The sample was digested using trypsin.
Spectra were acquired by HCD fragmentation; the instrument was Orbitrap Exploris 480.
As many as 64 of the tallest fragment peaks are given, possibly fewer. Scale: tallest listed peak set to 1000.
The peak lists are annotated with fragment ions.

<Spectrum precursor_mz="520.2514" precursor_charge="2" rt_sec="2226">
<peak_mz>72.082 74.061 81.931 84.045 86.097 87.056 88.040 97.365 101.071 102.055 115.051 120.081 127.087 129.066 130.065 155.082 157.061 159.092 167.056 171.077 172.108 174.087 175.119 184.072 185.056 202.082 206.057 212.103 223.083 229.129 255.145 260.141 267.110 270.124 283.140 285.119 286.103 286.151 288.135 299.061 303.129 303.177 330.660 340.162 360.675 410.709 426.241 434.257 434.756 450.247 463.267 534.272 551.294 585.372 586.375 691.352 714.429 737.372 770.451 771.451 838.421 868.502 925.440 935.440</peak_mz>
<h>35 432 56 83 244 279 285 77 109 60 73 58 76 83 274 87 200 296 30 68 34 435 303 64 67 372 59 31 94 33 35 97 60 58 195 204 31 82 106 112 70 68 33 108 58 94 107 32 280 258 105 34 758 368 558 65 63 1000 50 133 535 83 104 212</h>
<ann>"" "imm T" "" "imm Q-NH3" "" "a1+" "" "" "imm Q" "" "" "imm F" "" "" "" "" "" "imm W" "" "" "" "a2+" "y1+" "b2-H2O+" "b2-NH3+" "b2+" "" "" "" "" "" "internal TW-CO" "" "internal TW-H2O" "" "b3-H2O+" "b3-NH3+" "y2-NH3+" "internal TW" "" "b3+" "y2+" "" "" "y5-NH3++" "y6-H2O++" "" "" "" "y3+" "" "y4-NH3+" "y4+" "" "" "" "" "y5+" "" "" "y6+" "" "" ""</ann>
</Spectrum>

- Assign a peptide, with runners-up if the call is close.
  NSTWTFQR - high

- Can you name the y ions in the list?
  y1, y2, y3, y4, y5 and y6.

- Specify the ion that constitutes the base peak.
  The peak at m/z 737.372 is assigned to y5+, which represents the last 5 residues (WTFQR), charge 1+.

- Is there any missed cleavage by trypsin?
  Zero.

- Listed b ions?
  b2 and b3.